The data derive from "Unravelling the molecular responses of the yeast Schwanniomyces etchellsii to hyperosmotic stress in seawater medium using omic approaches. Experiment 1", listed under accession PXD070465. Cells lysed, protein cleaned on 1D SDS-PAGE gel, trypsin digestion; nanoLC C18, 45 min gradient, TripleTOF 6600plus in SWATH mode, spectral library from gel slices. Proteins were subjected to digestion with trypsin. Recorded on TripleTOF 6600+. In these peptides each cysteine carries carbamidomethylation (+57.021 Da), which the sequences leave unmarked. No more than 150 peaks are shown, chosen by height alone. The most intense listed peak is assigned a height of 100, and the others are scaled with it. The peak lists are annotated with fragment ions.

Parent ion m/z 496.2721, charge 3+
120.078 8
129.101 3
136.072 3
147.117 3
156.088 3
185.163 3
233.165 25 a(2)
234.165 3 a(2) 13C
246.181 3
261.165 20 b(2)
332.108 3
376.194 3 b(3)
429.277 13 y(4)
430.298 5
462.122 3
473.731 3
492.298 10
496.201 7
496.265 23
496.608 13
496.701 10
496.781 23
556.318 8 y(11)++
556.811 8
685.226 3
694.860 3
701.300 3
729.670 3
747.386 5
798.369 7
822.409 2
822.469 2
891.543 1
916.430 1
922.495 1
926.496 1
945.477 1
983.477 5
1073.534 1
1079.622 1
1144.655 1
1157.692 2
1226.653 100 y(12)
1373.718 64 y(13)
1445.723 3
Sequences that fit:
  IFDGSGRPIDKGPK (90%)
Monoisotopic mass: 1485.7940 Da; Mass error: +0.3 ppm; Matched intensity: 56%; Observed mass: 1485.794 Da